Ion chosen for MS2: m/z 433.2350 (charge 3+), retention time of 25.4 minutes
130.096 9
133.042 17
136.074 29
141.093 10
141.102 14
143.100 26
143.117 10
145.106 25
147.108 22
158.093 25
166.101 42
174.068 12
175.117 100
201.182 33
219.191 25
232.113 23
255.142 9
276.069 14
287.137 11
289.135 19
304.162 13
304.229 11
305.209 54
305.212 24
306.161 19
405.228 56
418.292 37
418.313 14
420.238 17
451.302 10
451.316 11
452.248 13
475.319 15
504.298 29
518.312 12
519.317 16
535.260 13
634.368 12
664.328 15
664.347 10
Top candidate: [+304.2054]-LTDC[+57.0215]VVMR
Probability correct: 60%
Other candidates: [+304.2054]-ITDC[+57.0215]VVMR (confidence 40%)
Leucine and isoleucine cannot be told apart here.
Measured neutral mass: 1296.683 Da
Matched peaks for the leading candidate: 133.04 is imm C(cam), 158.09 is y1-NH3, 175.12 is y1, 289.14 is y2-NH3, 305.21 is whole tag, 306.16 is y2, 405.23 is y3, 418.29 is b1, 504.30 is y4, 634.37 is b3, 664.33 is y5

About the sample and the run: The analysed material came from Felis catus. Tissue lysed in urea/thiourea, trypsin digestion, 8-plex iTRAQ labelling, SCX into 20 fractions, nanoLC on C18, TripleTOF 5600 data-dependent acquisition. Conditions of this sample: time: 7 days post-infection. Proteins were subjected to digestion with trypsin. Tandem mass spectra were obtained on TripleTOF 5600.